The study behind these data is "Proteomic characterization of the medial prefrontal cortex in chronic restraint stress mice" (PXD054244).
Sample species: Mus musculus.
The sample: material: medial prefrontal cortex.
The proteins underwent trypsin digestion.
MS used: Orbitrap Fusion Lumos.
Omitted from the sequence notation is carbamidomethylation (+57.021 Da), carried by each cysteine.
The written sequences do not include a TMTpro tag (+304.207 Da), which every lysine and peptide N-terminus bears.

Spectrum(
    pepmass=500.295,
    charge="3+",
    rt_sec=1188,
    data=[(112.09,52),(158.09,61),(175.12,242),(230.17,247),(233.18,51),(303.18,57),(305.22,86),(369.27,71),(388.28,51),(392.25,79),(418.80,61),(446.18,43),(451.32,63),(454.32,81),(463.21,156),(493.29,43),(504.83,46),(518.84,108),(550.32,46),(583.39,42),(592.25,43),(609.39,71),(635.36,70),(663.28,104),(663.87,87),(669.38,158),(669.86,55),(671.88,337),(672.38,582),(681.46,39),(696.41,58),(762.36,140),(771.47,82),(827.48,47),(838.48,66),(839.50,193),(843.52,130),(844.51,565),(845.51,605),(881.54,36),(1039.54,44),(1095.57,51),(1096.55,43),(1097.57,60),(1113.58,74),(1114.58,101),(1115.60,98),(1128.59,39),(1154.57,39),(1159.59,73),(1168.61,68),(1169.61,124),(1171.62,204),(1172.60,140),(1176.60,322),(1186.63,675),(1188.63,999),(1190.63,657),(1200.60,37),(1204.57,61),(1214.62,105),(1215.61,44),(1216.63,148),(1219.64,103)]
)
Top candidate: KVAECQR
Chance of being right: 0.90
Not ruled out: none
Modifications: only the fixed ones | Calculated mass: 1497.8583 Da | Matched intensity: 14% | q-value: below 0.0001 | Protein match: Hsp90 co-chaperone Cdc37 (Cdc37, Q61081) | Taxon: Mus musculus | Neutral mass: 1497.863 Da | Residues the ladder does not order: none
Ion assignments: 112.09 [imm. R-NH3] | 158.09 [y1-NH3] | 175.12 [y1] | 303.18 [y2] | 305.22 [whole tag] | 369.27 [b1++] | 418.80 [b2++] | 446.18 [y3-NH3] | 454.32 [b3++] | 463.21 [y3] | 518.84 [b4++] | 592.25 [y4] | 663.28 [y5] | 762.36 [y6]